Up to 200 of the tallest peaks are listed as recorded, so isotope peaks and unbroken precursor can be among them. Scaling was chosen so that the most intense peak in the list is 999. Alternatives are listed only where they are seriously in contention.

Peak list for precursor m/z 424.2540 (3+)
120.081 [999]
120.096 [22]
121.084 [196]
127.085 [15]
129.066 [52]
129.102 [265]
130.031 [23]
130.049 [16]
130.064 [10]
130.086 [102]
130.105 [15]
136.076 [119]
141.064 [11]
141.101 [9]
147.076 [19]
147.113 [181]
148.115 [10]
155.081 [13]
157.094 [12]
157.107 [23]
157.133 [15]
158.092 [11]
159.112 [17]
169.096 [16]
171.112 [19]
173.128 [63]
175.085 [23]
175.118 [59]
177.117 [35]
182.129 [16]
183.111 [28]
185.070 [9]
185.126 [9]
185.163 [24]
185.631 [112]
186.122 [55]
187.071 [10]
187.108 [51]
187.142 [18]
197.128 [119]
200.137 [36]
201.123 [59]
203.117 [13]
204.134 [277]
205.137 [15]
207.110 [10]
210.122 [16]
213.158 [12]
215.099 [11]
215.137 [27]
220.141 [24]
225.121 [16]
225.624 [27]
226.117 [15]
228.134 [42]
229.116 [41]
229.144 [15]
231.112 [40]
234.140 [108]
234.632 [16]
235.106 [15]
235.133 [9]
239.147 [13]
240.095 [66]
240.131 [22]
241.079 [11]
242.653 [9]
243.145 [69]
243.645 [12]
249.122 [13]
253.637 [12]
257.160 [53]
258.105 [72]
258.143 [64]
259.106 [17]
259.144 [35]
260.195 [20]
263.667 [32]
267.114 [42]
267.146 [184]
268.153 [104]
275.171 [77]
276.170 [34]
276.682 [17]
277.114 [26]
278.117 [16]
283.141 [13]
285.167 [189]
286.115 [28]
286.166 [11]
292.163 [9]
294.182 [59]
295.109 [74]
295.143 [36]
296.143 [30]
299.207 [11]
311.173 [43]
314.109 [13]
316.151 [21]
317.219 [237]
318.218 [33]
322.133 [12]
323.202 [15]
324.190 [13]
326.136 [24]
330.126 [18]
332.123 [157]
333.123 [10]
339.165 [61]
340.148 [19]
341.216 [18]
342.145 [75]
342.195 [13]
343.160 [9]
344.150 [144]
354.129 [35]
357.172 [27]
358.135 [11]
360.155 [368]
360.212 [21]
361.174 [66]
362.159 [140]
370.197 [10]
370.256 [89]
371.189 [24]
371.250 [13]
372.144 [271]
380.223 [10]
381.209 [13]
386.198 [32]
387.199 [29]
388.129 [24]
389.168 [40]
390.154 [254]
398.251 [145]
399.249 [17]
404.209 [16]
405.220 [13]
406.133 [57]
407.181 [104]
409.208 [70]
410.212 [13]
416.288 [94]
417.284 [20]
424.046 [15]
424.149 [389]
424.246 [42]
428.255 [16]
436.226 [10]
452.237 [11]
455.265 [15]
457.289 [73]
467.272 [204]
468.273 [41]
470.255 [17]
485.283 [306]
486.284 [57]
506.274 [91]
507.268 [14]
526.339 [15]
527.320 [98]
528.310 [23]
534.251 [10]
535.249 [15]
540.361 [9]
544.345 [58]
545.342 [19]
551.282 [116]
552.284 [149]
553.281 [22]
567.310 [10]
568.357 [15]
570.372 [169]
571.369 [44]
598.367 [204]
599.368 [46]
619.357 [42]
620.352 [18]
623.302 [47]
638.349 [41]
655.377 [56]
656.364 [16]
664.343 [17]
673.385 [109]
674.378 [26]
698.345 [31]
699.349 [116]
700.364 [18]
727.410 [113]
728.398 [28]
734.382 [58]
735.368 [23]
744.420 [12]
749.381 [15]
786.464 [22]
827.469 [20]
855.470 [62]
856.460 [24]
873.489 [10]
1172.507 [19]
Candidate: RQISLEQVLGK (99%)
Modifications: none
Formula: C55H99N17O17
Monoisotopic mass: 1269.7405 Da
Mass error: -0.2 ppm
Bond coverage: 9 of 10
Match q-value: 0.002
Order taken from the database: R1-Q2
Peak labels: 129.102 y1-H2O; 130.086 y1-NH3; 147.113 y1; 148.115 y1 13C; 159.112 y3^2; 186.122 y2-H2O; 187.108 y2-NH3; 204.134 y2; 205.137 y2 13C; 234.140 b4-H2O^2; 234.632 b4-NH3^2; 235.133 b4-NH3^2 13C; 243.145 b4^2; 243.645 b4^2 13C; 285.167 b2; 299.207 y3-H2O; 317.219 y3; 341.216 int(QVL); 370.256 a3; 398.251 b3; 416.288 y4; 428.255 y8-H2O^2; 457.289 a4; 467.272 b4-H2O; 468.273 b4-H2O 13C; 485.283 b4; 486.284 b4 13C; 527.320 y5-NH3; 544.345 y5; 570.372 a5; 598.367 b5; 599.368 b5 13C; 655.377 y6-H2O; 656.364 y6-NH3; 673.385 y6; 727.410 b6; 786.464 y7; 827.469 a7; 855.470 b7

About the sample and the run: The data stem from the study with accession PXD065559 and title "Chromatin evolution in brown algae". The sample was digested using trypsin. The experiment used HCD for fragmentation.